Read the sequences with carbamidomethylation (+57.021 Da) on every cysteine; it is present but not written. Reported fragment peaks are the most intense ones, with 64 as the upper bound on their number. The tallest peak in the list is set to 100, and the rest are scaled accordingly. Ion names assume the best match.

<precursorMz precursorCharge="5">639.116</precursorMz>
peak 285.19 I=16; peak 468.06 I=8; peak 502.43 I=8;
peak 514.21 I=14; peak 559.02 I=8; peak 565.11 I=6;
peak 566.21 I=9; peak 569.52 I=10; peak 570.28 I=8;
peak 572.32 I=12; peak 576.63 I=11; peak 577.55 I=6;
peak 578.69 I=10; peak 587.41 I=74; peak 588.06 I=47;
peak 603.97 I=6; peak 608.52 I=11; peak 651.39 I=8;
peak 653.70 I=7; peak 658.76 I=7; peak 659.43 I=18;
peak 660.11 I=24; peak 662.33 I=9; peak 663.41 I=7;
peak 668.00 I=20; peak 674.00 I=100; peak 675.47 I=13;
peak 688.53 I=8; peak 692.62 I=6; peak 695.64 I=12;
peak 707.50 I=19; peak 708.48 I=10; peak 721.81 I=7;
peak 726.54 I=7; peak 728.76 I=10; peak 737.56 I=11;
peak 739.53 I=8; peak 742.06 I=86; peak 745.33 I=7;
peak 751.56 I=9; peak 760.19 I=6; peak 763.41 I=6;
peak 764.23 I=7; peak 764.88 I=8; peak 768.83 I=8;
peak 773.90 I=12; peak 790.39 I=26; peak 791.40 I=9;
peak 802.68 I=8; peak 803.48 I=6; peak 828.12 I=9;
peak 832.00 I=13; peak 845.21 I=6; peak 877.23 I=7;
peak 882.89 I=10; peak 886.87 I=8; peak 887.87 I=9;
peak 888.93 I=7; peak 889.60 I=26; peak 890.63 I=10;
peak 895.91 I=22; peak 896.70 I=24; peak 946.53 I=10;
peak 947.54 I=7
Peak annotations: y6 at 675.47, y7 at 790.39, y8 at 889.60, y13++ at 773.90, y16++ at 946.53, b14++ at 887.87, b16+++ or y17+++ at 674.00, y7 M+1 at 791.40, y8 M+1 at 890.63
ID: [Carbamyl]-GKWERPFEVKDTEEEDFHVDQVTTVK [0.45] or GKWERPFEVK[Carbamyl]DTEEEDFHVDQVTTVK [0.35] or GK[Carbamyl]WERPFEVKDTEEEDFHVDQVTTVK [0.05]
Positional isomers that this scan does not fully resolve.
Organism: Homo sapiens
Precursor neutral mass: 3190.544 Da

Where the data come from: Derived from Homo sapiens. Experimental condition: material: testis decellularized extracellular matrix; clinical group: idiopathic non-obstructive azoospermia; extract: urea/thiourea/CHAPS/Zwittergent solubilized ECM proteins, tryptic FASP digest. Peptides were produced with trypsin as the protease. Measurements were performed with LTQ Orbitrap as the instrument. Fragment tolerance: 0.5 m/z.